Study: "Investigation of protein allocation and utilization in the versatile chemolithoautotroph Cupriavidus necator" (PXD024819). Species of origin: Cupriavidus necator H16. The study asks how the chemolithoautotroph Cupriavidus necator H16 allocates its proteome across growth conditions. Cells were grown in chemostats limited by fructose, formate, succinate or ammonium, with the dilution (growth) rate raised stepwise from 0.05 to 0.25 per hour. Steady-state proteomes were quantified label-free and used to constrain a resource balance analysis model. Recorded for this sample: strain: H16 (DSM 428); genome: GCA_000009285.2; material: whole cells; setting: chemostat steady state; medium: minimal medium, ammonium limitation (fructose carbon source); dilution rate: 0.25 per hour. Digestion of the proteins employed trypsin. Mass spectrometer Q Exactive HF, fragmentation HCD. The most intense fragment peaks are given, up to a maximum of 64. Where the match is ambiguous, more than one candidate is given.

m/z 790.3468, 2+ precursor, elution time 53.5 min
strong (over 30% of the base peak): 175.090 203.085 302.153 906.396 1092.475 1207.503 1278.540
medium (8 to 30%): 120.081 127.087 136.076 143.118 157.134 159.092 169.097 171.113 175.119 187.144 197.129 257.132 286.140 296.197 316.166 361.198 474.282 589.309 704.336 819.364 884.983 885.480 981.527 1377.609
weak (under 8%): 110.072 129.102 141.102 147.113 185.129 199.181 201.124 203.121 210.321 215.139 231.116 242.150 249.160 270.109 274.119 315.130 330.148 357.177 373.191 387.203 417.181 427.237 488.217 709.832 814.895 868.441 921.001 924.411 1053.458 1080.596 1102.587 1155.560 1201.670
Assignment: AMVADWSDDDIWR [high]
Modified residues: none
Chemical formula: C69H98N18O23S
Monoisotopic mass: 1578.6773 Da
Matched intensity: 68%
Bond coverage: 11 of 12
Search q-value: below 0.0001
Source protein: Pyruvate dehydrogenase E1 component (pdhA, Q59097)
Protein positions: 352-364
Organism: Cupriavidus necator
Neutral mass: 1578.679 Da
Annotation: 143.118 internal VA-CO, 159.092 W immonium, 171.113 internal VA, 175.090 a2, 175.119 y1, 203.085 b2, 203.121 internal MV-CO, 231.116 internal MV, 274.119 internal WS, 286.140 internal VAD, 302.153 b3, 361.198 y2, 373.191 b4, 417.181 internal MVAD, 474.282 y3, 488.217 b5, 589.309 y4, 704.336 y5, 819.364 y6, 906.396 y7, 1092.475 y8, 1207.503 y9, 1278.540 y10, 1377.609 y11